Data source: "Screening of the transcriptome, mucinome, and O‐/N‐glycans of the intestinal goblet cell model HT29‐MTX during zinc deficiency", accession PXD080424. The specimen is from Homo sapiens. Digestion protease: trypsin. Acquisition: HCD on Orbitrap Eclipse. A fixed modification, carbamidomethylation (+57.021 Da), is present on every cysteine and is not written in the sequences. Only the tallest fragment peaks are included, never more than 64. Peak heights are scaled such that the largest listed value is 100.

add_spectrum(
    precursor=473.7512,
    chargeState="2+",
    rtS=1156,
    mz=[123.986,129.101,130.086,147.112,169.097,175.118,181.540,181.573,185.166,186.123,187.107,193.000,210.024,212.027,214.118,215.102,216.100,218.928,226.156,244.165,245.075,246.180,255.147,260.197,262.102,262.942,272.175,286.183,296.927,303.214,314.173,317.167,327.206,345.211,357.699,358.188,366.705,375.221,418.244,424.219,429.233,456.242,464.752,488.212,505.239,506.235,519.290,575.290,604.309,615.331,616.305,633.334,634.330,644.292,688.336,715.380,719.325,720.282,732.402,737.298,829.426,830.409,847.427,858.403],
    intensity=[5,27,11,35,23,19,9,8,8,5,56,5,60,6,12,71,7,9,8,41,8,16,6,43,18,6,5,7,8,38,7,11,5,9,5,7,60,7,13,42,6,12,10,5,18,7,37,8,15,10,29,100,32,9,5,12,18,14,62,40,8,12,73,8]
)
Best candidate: VDVNTDRK [99%]
Modified residues: none
Elemental formula: C38H67N13O15
Calculated mass: 945.4880 Da
Share of listed intensity explained: 60%
Backbone bonds with an ion: 7 of 7
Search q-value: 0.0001
Taxon: Homo sapiens
Precursor neutral mass: 945.488 Da
Assignments: y_1 (147.112), y_2 (303.214), y_3 (418.244), y_4 (519.290), y_5 (633.334), y_5++ (317.167), y_6 (732.402), y_6++ (366.705), y_7 (847.427), y_7++ (424.219), b_2 (215.102), b_3 (314.173), b_6 (644.292), y_1-H2O (129.101), y_1-NH3 (130.086), y_2-NH3 (286.183), y_5-H2O (615.331), y_5-NH3 (616.305), y_6-NH3 (715.380), y_6-H2O++ (357.699), y_6-NH3++ (358.188), y_7-H2O (829.426), y_7-NH3 (830.409), a_2 (187.107), prec-H2O++ (464.752), int VN-CO (186.123), int VN (214.118), int NT (216.100)